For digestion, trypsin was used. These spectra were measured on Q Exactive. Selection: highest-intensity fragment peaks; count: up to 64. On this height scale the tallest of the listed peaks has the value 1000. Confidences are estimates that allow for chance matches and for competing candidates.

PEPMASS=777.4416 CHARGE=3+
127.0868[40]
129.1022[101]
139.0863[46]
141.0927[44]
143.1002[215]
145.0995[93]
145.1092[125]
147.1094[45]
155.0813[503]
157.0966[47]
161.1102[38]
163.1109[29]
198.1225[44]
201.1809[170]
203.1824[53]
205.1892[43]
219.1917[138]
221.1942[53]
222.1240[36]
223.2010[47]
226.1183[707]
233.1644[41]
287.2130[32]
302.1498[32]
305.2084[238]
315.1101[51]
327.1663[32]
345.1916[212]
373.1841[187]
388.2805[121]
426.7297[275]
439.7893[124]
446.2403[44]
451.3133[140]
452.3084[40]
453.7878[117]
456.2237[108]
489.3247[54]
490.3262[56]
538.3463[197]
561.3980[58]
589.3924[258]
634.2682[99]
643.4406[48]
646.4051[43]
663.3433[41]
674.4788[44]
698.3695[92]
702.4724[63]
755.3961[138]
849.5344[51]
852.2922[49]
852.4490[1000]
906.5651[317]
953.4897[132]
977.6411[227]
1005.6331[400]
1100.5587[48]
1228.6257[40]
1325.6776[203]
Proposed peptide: K(itraq8)GVLFGVPGAFTPGC(cam)SK(itraq8), probable
Modifications: an iTRAQ 8-plex tag on K1, carbamidomethylation on C15 and an iTRAQ 8-plex tag on K17
Chemical formula: C93[13C]14H172N26[15N]2O27S
Error: -2.1 ppm
Intensity explained: 72%
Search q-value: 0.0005
Stretches of unproven order: K1-G2, G9-A10
Fragment assignments: [(451.3133, "y1+"), (538.3463, "y2+"), (698.3695, "y3+"), (755.3961, "y4+"), (852.4490, "y5+"), (426.7297, "y5++"), (953.4897, "y6+"), (1100.5587, "y7+"), (1228.6257, "y9+"), (1325.6776, "y10+"), (663.3433, "y10++"), (490.3262, "b2+"), (589.3924, "b3+"), (702.4724, "b4+"), (849.5344, "b5+"), (906.5651, "b6+"), (453.7878, "b6++"), (1005.6331, "b7+"), (561.3980, "a3+"), (674.4788, "a4+"), (977.6411, "a7+"), (127.0868, "internal PG-CO"), (129.1022, "internal GV-CO"), (155.0813, "internal PG"), (157.0966, "internal GV"), (226.1183, "internal PGA"), (315.1101, "internal PGC(cam)"), (373.1841, "internal PGAF"), (305.2084, "tag ion")]